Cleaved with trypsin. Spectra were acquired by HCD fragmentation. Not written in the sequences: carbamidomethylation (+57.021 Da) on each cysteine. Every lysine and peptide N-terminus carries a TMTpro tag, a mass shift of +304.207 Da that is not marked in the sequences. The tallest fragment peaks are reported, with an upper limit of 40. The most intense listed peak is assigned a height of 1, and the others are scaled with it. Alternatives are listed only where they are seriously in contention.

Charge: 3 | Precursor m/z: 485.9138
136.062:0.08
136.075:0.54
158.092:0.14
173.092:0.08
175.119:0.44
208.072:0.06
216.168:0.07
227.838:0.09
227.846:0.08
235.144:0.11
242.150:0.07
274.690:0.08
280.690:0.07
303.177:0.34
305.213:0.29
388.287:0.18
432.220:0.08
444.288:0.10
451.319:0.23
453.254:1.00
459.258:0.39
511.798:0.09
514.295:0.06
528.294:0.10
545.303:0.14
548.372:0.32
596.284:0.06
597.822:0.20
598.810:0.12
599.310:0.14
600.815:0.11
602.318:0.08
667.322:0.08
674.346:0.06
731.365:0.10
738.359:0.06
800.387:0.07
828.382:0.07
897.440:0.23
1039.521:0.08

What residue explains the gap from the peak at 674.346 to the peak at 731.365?
They sit 57.019 apart, and that matches glycine (G) (residue mass 57.021).

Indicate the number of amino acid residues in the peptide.
Residue count: 9.

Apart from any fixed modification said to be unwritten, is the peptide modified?
Yes - phosphorylation on S3.

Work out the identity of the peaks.
175.119 -> y1 +R; 303.177 -> y2 +Q; 432.220 -> y3 +E; 545.303 -> y4 +L; 674.346 -> y5 +E; 731.365 -> y6 +G; 158.092 -> y1-NH3; 800.387 -> y7-H3PO4; 897.440 -> y8-H3PO4; 528.294 -> b7-H3PO4^2; 453.254 -> p-H3PO4^3; 305.213 -> cleaved tag

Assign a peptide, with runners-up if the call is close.
RPS(+79.97)GELEQR
Est. probability: 0.99